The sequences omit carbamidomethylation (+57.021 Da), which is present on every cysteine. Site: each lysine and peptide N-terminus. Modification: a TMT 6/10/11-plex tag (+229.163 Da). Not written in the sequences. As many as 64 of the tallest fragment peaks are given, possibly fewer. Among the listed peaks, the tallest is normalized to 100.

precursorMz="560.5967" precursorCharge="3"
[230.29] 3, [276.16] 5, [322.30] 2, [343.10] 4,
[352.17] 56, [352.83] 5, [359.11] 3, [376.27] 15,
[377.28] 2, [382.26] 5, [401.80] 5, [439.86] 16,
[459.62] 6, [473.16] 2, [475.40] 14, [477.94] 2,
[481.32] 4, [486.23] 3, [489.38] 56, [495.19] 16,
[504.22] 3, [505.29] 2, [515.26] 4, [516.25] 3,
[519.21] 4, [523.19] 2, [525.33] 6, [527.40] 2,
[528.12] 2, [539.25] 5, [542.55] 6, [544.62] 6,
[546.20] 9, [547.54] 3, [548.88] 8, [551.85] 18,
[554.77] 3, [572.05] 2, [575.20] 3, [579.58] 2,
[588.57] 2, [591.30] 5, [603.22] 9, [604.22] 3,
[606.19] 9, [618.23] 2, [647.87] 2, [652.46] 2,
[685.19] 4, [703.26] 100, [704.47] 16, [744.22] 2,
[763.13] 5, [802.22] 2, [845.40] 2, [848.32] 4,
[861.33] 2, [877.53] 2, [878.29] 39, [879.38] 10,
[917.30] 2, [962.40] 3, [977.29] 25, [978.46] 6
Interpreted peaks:
359.11 y3
519.21 y4
606.19 y5
703.26 y6
352.17 y6²⁺
802.22 y7
401.80 y7²⁺
917.30 y8
539.25 y9²⁺
603.22 b3
878.29 b5
439.86 b5²⁺
977.29 b6
489.38 b6²⁺
685.19 y6-H2O
575.20 a3
604.22 b3 isotope
879.38 b5 isotope
978.46 b6 isotope
Rank 1: MELCDVPSCSPR
Chance of being right: 0.99
Calculated monoisotopic mass: 1678.7680 Da
Precursor mass error: +0.2 ppm
Bonds covered: 7 of 11
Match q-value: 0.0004
Protein: Tyrosine-protein kinase transmembrane receptor ROR2 (ROR2, Q01974)
Position in protein: 386-397
Neutral mass: 1678.768 Da
Order not shown by the fragments: M1-L3, S10-R12

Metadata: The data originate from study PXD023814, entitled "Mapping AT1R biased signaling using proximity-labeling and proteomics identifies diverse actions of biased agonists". The material is from Homo sapiens. Doxycycline-induced AT1R-APEX cells, biotin-phenol/H2O2 labeling, TCA precipitation, streptavidin enrichment, LysC/trypsin on-bead digestion, SL-TMT labeling and pooling, Sep-Pak C18; Orbitrap Fusion / Fusion Lumos LC-MS/MS. Recorded for this sample: material: cells (streptavidin-enriched proximity-labeled proteins); genotype: doxycycline-inducible AT1R-APEX overexpression; extract: biotin-streptavidin enrichment; method: TMT multiplexed labeling, Orbitrap. The digestion used trypsin. Ion dissociation was performed by CID. The fragment scans are low resolution (about ±0.5 m/z).